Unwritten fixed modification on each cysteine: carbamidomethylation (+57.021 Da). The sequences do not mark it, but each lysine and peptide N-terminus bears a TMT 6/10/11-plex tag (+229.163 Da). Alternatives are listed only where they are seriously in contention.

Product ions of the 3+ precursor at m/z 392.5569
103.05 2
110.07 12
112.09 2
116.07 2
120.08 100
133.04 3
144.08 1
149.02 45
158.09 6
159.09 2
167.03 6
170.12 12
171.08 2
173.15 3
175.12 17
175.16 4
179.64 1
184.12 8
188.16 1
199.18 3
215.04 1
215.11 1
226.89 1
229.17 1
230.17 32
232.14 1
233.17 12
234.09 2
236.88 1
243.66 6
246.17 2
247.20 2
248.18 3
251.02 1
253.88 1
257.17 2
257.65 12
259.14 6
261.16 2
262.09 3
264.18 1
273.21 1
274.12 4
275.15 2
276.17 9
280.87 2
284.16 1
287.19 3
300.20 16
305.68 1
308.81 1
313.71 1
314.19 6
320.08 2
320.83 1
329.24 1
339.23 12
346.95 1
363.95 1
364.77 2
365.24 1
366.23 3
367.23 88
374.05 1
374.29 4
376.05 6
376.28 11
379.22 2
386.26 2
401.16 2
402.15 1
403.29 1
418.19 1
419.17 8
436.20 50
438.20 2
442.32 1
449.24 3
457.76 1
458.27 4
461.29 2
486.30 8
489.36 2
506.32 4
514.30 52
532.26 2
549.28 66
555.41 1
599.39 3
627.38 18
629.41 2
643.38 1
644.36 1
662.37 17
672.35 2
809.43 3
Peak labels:
175.12 y1
276.17 y2
436.20 y3
549.28 y4
275.15 y4²⁺
662.37 y5
809.43 y6
367.23 b1
184.12 b1²⁺
514.30 b2
257.65 b2²⁺
627.38 b3
314.19 b3²⁺
158.09 y1-NH3
259.14 y2-NH3
418.19 y3-H2O
419.17 y3-NH3
532.26 y4-NH3
644.36 y5-H2O
339.23 a1
486.30 a2
599.39 a3
233.17 int(FL-CO)
234.09 int(CT-CO)
261.16 int(FL)
262.09 int(CT)
274.12 int(IC)
110.07 Imm-H
112.09 Imm-R-NH3
120.08 Imm-F
133.04 Imm-C(cam)
230.17 cleaved tag
Peptide: HFLICTR
Match confidence: secure, 99%
Molecular formula: C50[13C]4H87N14[15N]O12S | Precursor mass error: +0.4 ppm | Bonds covered: 6 of 6 | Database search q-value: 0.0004 | Species: Mus musculus | Order taken from the database: none

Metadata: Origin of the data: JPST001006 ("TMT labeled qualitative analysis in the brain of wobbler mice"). This sample is of Mus musculus origin. The proteins underwent trypsin digestion. Acquisition instrument: Q Exactive.